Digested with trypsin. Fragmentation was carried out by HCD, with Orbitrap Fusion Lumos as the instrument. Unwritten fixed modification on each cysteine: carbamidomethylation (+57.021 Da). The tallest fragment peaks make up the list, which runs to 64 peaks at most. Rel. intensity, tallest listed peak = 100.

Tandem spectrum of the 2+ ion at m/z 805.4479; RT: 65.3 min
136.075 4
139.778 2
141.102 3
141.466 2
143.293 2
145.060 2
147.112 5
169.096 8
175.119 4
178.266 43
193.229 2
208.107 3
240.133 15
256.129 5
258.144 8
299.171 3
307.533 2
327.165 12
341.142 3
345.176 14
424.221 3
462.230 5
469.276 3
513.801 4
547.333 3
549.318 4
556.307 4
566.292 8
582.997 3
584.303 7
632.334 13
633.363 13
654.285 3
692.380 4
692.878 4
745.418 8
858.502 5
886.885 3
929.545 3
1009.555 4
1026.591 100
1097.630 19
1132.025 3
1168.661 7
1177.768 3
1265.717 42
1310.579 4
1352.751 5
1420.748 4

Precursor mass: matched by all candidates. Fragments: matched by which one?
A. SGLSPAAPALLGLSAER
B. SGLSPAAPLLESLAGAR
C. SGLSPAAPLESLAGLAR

Candidate A, SGLSPAAPALLGLSAER.

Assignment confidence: high
Assigned peaks: 141.10 int(PA-CO), 145.06 b2, 169.10 int(PA), 175.12 y1, 240.13 b3-H2O, 256.13 int(SPA), 258.14 b3, 327.17 b4-H2O, 345.18 b4, 424.22 b5-H2O, 462.23 y4, 513.80 y10++, 549.32 y11++, 556.31 a7, 566.29 b7-H2O, 584.30 b7, 632.33 y6, 633.36 y13++, 745.42 y7, 858.50 y8, 929.55 y9, 1026.59 y10, 1097.63 y11, 1168.66 y12, 1265.72 y13, 1352.75 y14